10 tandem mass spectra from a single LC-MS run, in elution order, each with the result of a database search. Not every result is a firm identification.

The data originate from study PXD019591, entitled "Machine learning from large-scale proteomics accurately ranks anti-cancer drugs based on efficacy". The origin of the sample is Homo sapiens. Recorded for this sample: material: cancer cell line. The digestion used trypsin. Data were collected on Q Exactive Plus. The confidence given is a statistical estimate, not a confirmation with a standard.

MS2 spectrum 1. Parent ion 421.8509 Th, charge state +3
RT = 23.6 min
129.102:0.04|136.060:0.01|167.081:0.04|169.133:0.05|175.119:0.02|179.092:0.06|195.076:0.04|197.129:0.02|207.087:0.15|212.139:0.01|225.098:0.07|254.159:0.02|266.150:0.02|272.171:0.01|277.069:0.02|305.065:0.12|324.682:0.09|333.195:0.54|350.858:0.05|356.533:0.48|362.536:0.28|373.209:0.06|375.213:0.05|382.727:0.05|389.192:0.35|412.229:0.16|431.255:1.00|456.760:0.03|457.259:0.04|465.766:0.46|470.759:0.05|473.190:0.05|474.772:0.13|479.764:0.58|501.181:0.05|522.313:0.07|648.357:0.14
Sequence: KYDY(+79.97)DNLPR
Assignment confidence: 75%
Other contenders: KY(+79.97)DYDNLPR - 10%
The site of the modification is ambiguous.
Fragment assignments for the first candidate:
y1 175.119
y2-H2O 254.159
y2 272.171
parent-H3PO4³⁺ 389.192

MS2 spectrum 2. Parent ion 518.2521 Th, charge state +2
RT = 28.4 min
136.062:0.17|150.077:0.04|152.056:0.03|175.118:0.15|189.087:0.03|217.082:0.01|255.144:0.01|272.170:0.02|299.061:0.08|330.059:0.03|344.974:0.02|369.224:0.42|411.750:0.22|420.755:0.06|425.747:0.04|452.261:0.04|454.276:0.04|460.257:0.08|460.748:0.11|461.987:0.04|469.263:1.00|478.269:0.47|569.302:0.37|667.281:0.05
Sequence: DTLRT(+79.97)PPR
Assignment confidence: 99%
Theoretical neutral mass: 1034.4910 Da
Explained intensity: 66%
Fragment assignments:
y1 175.118
a2 189.087
b2 217.082
y2-NH3 255.144
y2 272.170
y3 369.224
y7-H3PO4²⁺ 411.750
y4-H3PO4 452.261
parent-H3PO4²⁺ 469.263
b5-H3PO4 569.302
b5 667.281

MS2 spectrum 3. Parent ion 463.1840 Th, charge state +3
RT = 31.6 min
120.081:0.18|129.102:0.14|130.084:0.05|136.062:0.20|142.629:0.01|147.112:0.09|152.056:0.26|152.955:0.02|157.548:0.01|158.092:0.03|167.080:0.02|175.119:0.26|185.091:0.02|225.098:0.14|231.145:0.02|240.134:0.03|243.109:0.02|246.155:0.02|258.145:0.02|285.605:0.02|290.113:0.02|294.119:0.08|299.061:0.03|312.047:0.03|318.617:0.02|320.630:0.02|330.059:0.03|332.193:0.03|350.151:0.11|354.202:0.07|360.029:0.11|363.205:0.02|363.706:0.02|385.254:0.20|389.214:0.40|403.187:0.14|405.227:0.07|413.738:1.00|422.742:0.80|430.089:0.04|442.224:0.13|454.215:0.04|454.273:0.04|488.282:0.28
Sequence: SHS(+79.97)M(+15.99)ETMVGGQK
Assignment confidence: 40%
Other contenders: SHS(+79.97)METM(+15.99)VGGQK - 40%; SHSM(+15.99)ET(+79.97)MVGGQK - 15%
The site of the modification is ambiguous.
Fragment assignments for the first candidate:
y1-H2O 129.102
y1-NH3 130.084
y1 147.112
b2 225.098
internal GGQ 243.109
y2-NH3 258.145
b5-H3PO4²⁺ 285.605
b3-H3PO4 294.119
y3 332.193
y4 389.214
y5 488.282

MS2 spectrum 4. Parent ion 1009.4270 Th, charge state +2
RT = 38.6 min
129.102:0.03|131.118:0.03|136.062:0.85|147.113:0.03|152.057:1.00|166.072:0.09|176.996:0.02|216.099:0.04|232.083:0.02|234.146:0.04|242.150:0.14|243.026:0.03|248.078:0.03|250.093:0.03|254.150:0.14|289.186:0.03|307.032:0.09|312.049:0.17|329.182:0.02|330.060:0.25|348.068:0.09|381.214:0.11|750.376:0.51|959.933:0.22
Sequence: ASLQSGQEGAGDS(+79.97)PGSQFSK
Assignment confidence: 50%
Fragment assignments:
y1-H2O 129.102
y1 147.113
y2 234.146
b3-H2O 254.150
internal SLQ 329.182
y3 381.214
y7 750.376

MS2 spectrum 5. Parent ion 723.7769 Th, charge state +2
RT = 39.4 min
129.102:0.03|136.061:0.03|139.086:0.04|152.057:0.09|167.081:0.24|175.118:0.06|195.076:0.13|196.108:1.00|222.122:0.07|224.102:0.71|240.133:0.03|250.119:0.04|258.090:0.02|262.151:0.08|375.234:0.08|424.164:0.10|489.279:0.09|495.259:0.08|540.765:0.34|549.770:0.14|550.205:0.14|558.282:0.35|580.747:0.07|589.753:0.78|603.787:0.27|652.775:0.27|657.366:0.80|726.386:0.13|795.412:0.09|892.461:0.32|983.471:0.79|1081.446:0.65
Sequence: TS(+79.97)PPC(+57.02)S(+79.97)PANLSR
Assignment confidence: 80%
Other contenders: T(+79.97)SPPC(+57.02)S(+79.97)PANLSR - 20%
The site of the modification is ambiguous.
Fragment assignments for the first candidate:
y1 175.118
internal PC(+57.02) 258.090
y2 262.151
y3 375.234
y4 489.279
y10-H3PO4²⁺ 540.765
y10-H2O²⁺ 580.747
y10²⁺ 589.753
y6 657.366
y7-H3PO4 726.386
y9-H3PO4 983.471
y9 1081.446

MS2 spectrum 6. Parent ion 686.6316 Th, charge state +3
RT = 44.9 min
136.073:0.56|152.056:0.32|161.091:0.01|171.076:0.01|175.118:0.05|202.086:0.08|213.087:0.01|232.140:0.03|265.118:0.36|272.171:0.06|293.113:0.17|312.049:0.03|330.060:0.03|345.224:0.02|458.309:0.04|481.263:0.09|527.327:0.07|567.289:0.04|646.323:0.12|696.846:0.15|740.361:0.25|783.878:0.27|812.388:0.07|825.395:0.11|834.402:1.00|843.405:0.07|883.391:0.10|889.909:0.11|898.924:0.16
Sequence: YETSSTSAGDRYDS(+79.97)LLGR
Assignment confidence: 99%
Theoretical neutral mass: 2056.8739 Da
Explained intensity: 66%
Fragment assignments:
y1 175.118
y2 232.140
a2 265.118
b2 293.113
y3 345.224
y4 458.309
y8-H3PO4²⁺ 481.263
y5-H3PO4 527.327
y10-H3PO4²⁺ 567.289
y12-H3PO4²⁺ 646.323
y13-H3PO4²⁺ 696.846
y14-H3PO4²⁺ 740.361
y15-H3PO4²⁺ 783.878
y16-H3PO4²⁺ 834.402
y16²⁺ 883.391
y17-H3PO4²⁺ 898.924

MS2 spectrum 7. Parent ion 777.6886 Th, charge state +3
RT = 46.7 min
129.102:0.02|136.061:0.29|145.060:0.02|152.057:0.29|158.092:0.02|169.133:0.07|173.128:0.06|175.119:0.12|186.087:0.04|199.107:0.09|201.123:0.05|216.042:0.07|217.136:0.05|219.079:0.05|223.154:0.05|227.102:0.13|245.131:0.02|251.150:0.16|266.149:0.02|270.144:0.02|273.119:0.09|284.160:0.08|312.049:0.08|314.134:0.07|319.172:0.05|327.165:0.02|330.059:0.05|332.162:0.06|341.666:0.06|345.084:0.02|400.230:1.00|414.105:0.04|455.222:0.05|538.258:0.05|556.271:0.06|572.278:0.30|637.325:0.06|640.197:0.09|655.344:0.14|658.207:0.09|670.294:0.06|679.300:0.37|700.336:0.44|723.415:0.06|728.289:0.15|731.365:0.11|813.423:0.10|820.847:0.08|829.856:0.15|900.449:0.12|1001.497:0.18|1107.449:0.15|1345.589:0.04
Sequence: SGQSLTVPESTY(+79.97)TSIQGDPQR
Assignment confidence: 75%
Other contenders: SGQSLTVPES(+79.97)TYTSIQGDPQR - 10%; SGQSLTVPEST(+79.97)YTSIQGDPQR - 10%
The site of the modification is ambiguous.
Fragment assignments for the first candidate:
b2 145.060
y1-NH3 158.092
internal SL-CO 173.128
y1 175.119
internal GQ 186.087
internal PE-CO 199.107
internal SL 201.123
Y(ph) immonium 216.042
internal PE 227.102
b3 273.119
internal PES 314.134
y6-H2O²⁺ 341.666
internal TY(+79.97) 345.084
y3 400.230
b5-H2O 455.222
b6-H2O 556.271
y5 572.278
b7-H2O 655.344
internal PESTY(+79.97) 658.207
y6 700.336
y7 813.423
y14-H2O²⁺ 820.847
y14²⁺ 829.856
y8 900.449
y9 1001.497

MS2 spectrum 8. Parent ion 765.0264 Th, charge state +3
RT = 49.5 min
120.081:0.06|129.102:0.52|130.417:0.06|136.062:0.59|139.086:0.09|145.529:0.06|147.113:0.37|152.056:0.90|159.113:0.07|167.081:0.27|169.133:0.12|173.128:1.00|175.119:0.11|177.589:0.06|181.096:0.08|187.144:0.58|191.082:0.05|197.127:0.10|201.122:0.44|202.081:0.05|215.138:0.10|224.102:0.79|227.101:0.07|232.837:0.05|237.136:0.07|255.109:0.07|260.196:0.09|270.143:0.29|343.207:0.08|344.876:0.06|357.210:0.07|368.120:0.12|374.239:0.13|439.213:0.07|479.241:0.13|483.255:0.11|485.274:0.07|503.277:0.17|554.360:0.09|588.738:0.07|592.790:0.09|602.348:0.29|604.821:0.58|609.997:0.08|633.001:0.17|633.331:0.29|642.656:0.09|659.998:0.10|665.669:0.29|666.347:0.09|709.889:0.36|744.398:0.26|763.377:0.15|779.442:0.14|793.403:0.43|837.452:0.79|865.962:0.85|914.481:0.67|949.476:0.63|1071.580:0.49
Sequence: TVS(+79.97)PGSVS(+79.97)PIHGQGQVVENLK
Assignment confidence: 98%
Theoretical neutral mass: 2292.0552 Da
Explained intensity: 51%
Fragment assignments:
y1-H2O 129.102
y1 147.113
a2 173.128
b2 201.122
y2 260.196
b3-H3PO4 270.143
y3-NH3 357.210
b3 368.120
y3 374.239
y4-H2O 485.274
y4 503.277
y5 602.348
y11²⁺ 604.821
y18³⁺ 642.656
y13²⁺ 709.889
y14-H3PO4²⁺ 744.398
y16-H3PO4²⁺ 837.452
y17-H3PO4²⁺ 865.962
y18-H3PO4²⁺ 914.481
y10 1071.580

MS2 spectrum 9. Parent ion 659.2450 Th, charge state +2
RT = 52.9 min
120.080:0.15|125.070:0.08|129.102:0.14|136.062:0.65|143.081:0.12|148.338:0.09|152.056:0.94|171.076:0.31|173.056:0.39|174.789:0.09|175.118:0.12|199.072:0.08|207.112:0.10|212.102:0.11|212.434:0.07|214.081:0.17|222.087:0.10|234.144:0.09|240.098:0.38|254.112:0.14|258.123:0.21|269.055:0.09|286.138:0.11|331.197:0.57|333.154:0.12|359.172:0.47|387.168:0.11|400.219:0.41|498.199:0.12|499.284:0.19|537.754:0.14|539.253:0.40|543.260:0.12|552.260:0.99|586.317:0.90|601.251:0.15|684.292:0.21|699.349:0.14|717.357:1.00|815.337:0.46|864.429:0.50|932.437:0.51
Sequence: S(+79.97)TSFMSVS(+79.97)PSK
Assignment confidence: 65%
Other contenders: ST(+79.97)SFMSVS(+79.97)PSK - 35%
The site of the modification is ambiguous.
Fragment assignments for the first candidate:
F immonium 120.080
y1-H2O 129.102
b2-H3PO4 171.076
y2 234.144
b2 269.055
y3 331.197
y4-H3PO4 400.219
y4 498.199
y5-H3PO4 499.284
y6-H3PO4 586.317
y6 684.292
y7-H3PO4 717.357
y7 815.337
y8-H3PO4 864.429

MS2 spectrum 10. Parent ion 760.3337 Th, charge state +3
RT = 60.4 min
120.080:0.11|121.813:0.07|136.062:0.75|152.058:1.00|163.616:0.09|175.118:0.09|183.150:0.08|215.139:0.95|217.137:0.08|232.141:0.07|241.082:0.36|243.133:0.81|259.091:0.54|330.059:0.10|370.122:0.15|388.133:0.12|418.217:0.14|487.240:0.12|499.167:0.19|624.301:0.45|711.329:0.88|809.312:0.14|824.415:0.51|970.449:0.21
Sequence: IEEEEEVEQELLSHS(+79.97)WGR
Assignment confidence: 90%
Theoretical neutral mass: 2277.9791 Da
Explained intensity: 67%
Fragment assignments:
y1 175.118
a2 215.139
y2 232.141
internal EE-H2O 241.082
b2 243.133
internal EE 259.091
internal EEE-H2O 370.122
internal EEE 388.133
y3 418.217
y4-H3PO4 487.240
y5-H3PO4 624.301
y6-H3PO4 711.329
y6 809.312
y7-H3PO4 824.415